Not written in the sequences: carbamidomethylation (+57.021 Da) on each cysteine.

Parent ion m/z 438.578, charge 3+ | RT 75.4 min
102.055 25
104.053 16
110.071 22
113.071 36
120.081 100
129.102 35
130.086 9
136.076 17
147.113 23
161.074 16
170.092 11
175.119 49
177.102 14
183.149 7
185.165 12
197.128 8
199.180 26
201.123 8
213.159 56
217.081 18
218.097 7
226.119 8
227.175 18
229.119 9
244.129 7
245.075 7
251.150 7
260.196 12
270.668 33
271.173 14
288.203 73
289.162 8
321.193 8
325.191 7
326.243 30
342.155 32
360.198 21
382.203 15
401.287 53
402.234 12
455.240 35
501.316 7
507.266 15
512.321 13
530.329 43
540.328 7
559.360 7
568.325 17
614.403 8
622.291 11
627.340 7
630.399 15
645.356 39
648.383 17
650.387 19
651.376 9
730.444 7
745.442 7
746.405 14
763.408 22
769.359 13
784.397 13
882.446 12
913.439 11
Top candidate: GFHLITDEIIR
Reliability: confident
Alternative assignments: none found
Modified residues: none
Theoretical neutral mass: 1312.7139 Da
Matched intensity: 52%
Cleavages seen: 8 of 10
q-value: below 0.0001
Measured neutral mass: 1312.712 Da
Peaks accounted for:
y1: 175.119
y2: 288.203
y3: 401.287
y4: 530.329
y5: 645.356
y6: 746.405
b3: 342.155
b4: 455.240
b5: 568.325
b7: 784.397
b8: 913.439
y2-17: 271.173
y4-18: 512.321
y5-18: 627.340
a2: 177.102
a5: 540.328
internal LI-28: 199.180
internal TD: 217.081
internal LI: 227.175
internal DE: 245.075
internal HL: 251.150
Imm-E: 102.055
Imm-H: 110.071
Imm-F: 120.081

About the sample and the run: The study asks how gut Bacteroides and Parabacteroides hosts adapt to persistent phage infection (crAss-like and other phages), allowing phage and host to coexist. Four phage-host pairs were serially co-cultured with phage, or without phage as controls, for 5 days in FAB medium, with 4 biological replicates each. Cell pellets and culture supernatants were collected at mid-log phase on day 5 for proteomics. Enzymatic digestion was performed using trypsin. Setup: Orbitrap Exploris 480, HCD.